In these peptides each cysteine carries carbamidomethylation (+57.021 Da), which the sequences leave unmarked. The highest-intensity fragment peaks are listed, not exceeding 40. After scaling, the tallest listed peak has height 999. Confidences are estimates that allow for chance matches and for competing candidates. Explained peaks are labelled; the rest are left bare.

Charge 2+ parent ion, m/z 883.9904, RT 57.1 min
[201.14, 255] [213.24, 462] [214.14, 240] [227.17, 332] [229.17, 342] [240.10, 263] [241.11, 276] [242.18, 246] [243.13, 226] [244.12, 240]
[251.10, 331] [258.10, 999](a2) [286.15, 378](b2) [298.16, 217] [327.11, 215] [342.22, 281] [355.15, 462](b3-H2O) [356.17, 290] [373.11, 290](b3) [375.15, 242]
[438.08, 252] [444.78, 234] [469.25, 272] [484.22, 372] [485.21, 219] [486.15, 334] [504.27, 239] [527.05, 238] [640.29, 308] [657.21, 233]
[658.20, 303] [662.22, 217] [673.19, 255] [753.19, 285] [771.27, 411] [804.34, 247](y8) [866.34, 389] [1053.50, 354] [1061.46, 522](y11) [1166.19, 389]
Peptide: WVSYAVGTVVTSIVGTK (0.90)
PTMs: none
Precursor mass error: +2.7 ppm
Explained intensity: 23%
Backbone bonds with an ion: 4 of 16
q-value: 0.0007
Protein match: Toxin YeeF (yeeF, O31506)
Residues: 361-377

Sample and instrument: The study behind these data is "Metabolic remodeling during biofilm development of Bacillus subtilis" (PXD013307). Sampled organism(s): Bacillus subtilis subsp. subtilis NCIB 3610 = ATCC 6051 = DSM 10. Sample details: strain: NCIB 3610; material: pellicle biofilm cells; time: 28 h. Protease: trypsin. Frag. method: HCD. Fragments were measured at unit resolution, so match them within 0.5 m/z.